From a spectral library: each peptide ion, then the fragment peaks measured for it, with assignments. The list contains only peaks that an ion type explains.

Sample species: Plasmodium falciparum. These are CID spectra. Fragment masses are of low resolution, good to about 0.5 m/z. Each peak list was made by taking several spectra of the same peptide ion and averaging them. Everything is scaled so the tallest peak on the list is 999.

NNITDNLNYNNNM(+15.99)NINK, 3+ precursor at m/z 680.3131
229.04,57 <b2>
261.14,229 <y2>
342.26,204 <b3>
374.19,39 <y3>
488.32,106 <y4>
531.89,162 <b9++>
558.19,79 <b5>
559.22,32 <b5 isotope>
570.89,284 <y9++>
635.64,139 <y5>
749.57,91 <y6>
750.47,32 <y6 isotope>
776.48,147 <b13++>
849.36,401 <y14++>
863.38,123 <y7>
864.52,59 <y7 isotope>
890.07,999 <b15++>
897.14,203 <y15-H2O++>
899.46,92 <b8>
905.89,173 <y15++>
947.10,158 <b16++>
977.55,147 <y8>
1140.49,33 <y9>
Match confidence: 0.99

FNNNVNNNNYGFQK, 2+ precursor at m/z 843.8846
258.18,53 <y2-NH3>
376.20,50 <b3>
422.33,85 <y3>
479.30,378 <y4>
480.19,118 <y4 isotope>
572.36,159 <b5-NH3>
589.29,212 <b5>
590.39,86 <b5 isotope>
642.36,231 <y5>
643.45,63 <y5 isotope>
685.30,51 <b6-H2O>
686.45,132 <b6-NH3>
703.41,95 <b6>
713.67,257 <y12++>
756.33,129 <y6>
835.29,999 <precursor-H2O++>
870.45,157 <y7>
871.42,73 <y7 isotope>
984.44,265 <y8>
985.41,101 <y8 isotope>
1028.53,69 <b9-NH3>
1045.32,91 <b9>
1081.45,92 <y9-NH3>
1082.34,77 <y9-NH3 isotope>
1098.47,573 <y9>
1099.45,275 <y9 isotope>
1191.35,190 <b10-NH3>
1192.47,135 <b10-NH3 isotope>
1197.53,127 <y10>
1198.51,85 <y10 isotope>
1208.47,123 <b10>
1209.53,60 <b10 isotope>
1311.52,73 <y11>
1312.45,66 <y11 isotope>
1523.76,82 <b13-NH3>
1540.59,67 <b13>
Match confidence: 0.99

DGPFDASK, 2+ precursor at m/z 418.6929
147.12,36 <y1>
234.18,70 <y2>
252.06,57 <b3-H2O>
305.26,87 <y3>
332.69,598 <y6++>
361.16,59 <y7++>
403.30,23 <y4-NH3>
409.83,999 <precursor-H2O++>
514.26,58 <b5-H2O>
515.30,17 <b5-H2O isotope>
532.23,32 <b5>
567.31,134 <y5>
568.37,46 <y5 isotope>
585.26,55 <b6-H2O>
586.28,12 <b6-H2O isotope>
664.29,86 <y6>
665.18,22 <y6 isotope>
672.26,51 <b7-H2O>
673.38,22 <b7-H2O isotope>
690.22,26 <b7>
691.37,10 <b7 isotope>
Match confidence: 0.99